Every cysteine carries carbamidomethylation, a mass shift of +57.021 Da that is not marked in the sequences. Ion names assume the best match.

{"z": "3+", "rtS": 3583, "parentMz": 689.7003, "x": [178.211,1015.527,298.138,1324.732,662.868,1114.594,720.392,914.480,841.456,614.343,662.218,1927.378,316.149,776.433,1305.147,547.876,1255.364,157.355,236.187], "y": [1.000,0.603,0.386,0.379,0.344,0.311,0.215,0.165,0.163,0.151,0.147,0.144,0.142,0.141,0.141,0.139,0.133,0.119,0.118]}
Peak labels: 914.480 -> y7; 1015.527 -> y8; 1114.594 -> y9; 614.343 -> y10 2+; 1324.732 -> y11; 662.868 -> y11 2+; 776.433 -> y13 2+; 316.149 -> b3; 298.138 -> b3-H2O
Leading candidate: DSIAEINPLVTVNLHEFR, 0.90
Modifications: none
Monoisotopic mass: 2066.0797 Da
Precursor error: -0.3 ppm
Matched intensity: 53%
Backbone bonds with an ion: 7 of 17
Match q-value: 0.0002
Neutral mass: 2066.079 Da
Residues whose order the peaks leave open: D1-I3, A4-E5, I6-N7, V12-R18

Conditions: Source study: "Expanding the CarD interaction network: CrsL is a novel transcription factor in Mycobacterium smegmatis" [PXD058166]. Sample origin: Mycolicibacterium smegmatis. Anti-FLAG M2 resin immunoprecipitation from lysates, elution with 3x FLAG peptide, tryptic digestion; nanoLC on Acclaim PepMap100 50 cm column coupled to Orbitrap Fusion Lumos, label-free. Sample conditions: material: cells; genotype: wild type (untagged); time: stationary phase (24 h); medium: Middlebrook 7H9 with 0.2% glycerol and 0.05% Tween 80; extract: anti-FLAG immunoprecipitation eluate. Digest: trypsin. Instrument used: Orbitrap Fusion Lumos. Fragmentation used: HCD.